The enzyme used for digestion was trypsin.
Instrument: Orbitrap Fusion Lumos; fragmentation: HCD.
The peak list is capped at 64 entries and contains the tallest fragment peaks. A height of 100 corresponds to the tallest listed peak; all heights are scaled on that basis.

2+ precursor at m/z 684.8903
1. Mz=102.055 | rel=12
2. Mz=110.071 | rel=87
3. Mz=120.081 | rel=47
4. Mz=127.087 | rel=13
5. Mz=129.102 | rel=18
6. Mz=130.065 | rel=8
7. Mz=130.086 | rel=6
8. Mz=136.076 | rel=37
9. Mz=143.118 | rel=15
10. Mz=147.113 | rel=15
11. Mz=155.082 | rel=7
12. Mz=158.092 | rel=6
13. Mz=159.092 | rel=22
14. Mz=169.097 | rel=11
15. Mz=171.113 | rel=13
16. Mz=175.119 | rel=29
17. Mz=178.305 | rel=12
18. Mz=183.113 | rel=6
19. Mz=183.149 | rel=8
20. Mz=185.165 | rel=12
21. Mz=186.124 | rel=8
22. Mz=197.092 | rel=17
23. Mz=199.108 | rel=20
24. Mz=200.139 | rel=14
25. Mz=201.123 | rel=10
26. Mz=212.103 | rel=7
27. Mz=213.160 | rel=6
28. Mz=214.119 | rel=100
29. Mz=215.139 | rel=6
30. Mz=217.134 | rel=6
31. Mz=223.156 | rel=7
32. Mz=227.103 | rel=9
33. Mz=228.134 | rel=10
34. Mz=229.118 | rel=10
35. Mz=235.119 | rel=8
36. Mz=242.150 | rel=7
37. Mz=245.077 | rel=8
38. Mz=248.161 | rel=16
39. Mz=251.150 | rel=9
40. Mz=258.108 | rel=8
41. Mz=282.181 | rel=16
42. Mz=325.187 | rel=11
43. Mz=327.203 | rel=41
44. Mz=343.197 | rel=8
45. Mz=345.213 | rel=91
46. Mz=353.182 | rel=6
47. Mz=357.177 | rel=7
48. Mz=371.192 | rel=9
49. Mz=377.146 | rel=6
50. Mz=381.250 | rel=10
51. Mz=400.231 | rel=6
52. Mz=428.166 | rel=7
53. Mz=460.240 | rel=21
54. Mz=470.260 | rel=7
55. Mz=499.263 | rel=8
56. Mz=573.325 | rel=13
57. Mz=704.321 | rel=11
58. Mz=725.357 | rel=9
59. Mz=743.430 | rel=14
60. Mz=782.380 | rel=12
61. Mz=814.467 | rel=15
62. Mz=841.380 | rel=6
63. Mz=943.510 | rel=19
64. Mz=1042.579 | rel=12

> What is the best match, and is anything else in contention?
1) VNLVEAGIIDPTK - confident, 99%

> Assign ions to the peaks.
  102.055 E immonium
  129.102 y1-18
  130.086 y1-17
  147.113 y1
  186.124 a2
  197.092 b2-17
  214.119 b2
  242.150 AGI internal
  248.161 y2
  258.108 EAG internal
  327.203 b3
  345.213 y3
  357.177 VEAG internal
  371.192 EAGI internal
  460.240 y4
  573.325 y5
  743.430 y7
  814.467 y8
  943.510 y9
  1042.579 y10

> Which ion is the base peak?
The peak at m/z 214.119 is b2: the first 2 residues (VN), charge 1+.

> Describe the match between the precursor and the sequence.
Calculation gives m/z 684.8903, hence an error of 0.0 ppm.

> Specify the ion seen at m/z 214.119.
m/z 214.119: b2, the first 2 residues (VN), charge 1+.

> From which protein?
Heat shock protein 60 (O3P69_005187, A0AAW0UB63), residues 563 to 575; number of other genes with the same peptide: 1.